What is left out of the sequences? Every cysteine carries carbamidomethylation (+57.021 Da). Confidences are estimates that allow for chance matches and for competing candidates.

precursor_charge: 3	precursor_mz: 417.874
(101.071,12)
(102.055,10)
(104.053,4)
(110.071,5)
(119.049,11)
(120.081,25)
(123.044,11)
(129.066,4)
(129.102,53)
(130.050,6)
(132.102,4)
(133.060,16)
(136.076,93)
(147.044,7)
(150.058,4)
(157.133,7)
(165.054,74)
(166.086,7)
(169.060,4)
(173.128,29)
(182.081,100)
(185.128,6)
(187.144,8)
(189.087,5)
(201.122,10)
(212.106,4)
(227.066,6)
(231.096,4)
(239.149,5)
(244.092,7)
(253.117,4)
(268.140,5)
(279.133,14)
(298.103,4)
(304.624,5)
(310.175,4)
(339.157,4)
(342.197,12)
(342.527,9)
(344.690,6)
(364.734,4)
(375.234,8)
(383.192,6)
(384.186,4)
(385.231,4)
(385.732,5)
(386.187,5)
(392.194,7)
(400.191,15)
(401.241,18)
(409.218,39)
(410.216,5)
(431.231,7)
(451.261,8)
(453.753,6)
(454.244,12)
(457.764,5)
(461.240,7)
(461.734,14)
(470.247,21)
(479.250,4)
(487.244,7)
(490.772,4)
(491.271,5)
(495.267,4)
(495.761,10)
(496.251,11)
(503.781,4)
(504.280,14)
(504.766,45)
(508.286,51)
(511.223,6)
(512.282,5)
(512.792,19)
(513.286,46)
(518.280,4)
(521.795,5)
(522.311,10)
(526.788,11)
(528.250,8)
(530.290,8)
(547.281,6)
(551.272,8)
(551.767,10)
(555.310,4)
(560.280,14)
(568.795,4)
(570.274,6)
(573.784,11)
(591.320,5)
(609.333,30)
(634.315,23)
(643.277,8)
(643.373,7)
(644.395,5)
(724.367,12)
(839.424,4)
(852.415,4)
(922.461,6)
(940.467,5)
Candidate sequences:
- DQRQDTVRSF - near certain, 99%
PTMs: none
Monoisotopic mass: 1250.6004 Da
Share of listed intensity explained: 26%
Cleavages seen: 9 of 9
Protein: Tubulin-folding cofactor B (TBCB, Q99426)
Protein positions: 115-124
Organism: Homo sapiens
Stretches of unproven order: none
Ions assigned: y1 = 166.086, y2 = 253.117, y3 = 409.218, y4 = 508.286, y5 = 609.333, y6 = 724.367, y7 = 852.415, y8++ = 504.766, y9++ = 568.795, b2 = 244.092, b3 = 400.191, b4 = 528.250, b5 = 643.277, y3-NH3 = 392.194, y5-H2O = 591.320, y8-H2O++ = 495.761, y8-NH3++ = 496.251, y9-NH3++ = 560.280, b2-NH3 = 227.066, b4-NH3 = 511.223, imm(Q) = 101.071, imm(F) = 120.081

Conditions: This sample is of Homo sapiens origin. Recorded for this sample: material: prefrontal cortex, sarkosyl-insoluble filament extract; clinical group: FTLD-TDP type C; extract: sarkosyl-insoluble, chymotrypsin digest; fraction: 1. Proteins were subjected to digestion with chymotrypsin. Fragmentation by HCD; spectra measured on Q Exactive Plus.